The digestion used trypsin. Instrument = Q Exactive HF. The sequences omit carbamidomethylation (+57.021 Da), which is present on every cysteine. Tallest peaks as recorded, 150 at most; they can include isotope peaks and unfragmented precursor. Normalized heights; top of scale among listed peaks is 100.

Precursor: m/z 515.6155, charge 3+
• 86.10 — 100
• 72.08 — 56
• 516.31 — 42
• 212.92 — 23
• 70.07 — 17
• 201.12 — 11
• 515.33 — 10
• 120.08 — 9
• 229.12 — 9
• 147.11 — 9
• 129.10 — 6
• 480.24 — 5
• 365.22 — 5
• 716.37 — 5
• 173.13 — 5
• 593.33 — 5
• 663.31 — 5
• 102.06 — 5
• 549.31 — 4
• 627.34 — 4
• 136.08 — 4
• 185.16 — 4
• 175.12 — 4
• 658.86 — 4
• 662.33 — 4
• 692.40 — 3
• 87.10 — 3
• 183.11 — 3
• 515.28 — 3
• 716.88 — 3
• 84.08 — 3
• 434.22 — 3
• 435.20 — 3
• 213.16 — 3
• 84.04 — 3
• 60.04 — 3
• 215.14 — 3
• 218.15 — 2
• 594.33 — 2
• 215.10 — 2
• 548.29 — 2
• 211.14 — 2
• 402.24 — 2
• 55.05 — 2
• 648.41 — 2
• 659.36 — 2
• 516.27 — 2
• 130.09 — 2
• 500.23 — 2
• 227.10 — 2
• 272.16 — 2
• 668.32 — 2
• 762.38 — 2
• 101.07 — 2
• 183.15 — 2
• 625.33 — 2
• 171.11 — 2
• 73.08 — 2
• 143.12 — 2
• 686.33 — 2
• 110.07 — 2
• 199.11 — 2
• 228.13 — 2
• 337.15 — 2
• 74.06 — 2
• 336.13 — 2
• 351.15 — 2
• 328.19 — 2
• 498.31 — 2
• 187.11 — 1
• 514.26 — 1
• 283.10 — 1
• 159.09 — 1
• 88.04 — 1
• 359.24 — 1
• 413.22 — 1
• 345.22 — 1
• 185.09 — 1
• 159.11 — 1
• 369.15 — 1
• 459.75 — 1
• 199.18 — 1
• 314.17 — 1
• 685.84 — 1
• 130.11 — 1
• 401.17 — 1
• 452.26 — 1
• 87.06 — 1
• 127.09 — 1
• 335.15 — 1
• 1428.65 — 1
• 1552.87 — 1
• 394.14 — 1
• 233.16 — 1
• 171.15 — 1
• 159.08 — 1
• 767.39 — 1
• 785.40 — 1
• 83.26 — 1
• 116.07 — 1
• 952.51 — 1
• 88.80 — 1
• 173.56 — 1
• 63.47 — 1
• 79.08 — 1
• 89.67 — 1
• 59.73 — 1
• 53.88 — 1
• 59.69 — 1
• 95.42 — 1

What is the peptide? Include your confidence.
LDERLPEVLDFAK (0.99)

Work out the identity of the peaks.
147.11 → y1
74.06 → y1++
218.15 → y2
365.22 → y3
183.11 → y3++
480.24 → y4
593.33 → y5
692.40 → y6
459.75 → y8++
658.86 → y11++
716.37 → y12++
229.12 → b2
627.34 → b5
952.51 → b8
129.10 → y1-H2O
130.09 → y1-NH3
201.12 → a2
183.15 → LP-CO internal
185.16 → VL-CO internal
199.11 → PE-CO internal
211.14 → LP internal
213.16 → VL internal
227.10 → PE internal
328.19 → VLD internal
514.26 → DERL internal
70.07 → immonium P
72.08 → immonium V
84.04 → immonium E-H2O
84.08 → immonium K-NH3
86.10 → immonium L/I
88.04 → immonium D
102.06 → immonium E
120.08 → immonium F
73.08 → immonium V isotope
87.10 → immonium L/I isotope
130.11 → y1-H2O isotope
594.33 → y5 isotope
659.36 → y11++ isotope
716.88 → y12++ isotope